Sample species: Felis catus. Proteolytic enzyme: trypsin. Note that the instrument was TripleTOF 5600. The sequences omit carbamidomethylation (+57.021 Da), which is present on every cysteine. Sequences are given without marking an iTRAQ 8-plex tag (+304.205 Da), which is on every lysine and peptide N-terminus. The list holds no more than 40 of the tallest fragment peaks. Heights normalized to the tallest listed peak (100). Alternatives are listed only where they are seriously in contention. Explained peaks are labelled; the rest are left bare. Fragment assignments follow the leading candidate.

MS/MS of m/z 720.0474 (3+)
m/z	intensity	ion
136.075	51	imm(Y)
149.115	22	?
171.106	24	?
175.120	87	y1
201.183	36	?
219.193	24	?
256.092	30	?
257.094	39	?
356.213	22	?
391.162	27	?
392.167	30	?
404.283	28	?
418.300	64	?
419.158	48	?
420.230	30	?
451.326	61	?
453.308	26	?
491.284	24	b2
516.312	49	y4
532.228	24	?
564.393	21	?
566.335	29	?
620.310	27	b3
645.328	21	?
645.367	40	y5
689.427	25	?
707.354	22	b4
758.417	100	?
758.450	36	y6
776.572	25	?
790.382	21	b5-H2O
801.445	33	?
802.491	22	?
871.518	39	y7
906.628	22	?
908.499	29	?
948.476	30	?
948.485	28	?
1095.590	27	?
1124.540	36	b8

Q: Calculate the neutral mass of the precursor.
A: 2157.120 Da = 3 × (m/z − 1.00728).

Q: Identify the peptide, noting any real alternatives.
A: GEESTTTNYLIELIDR - near certain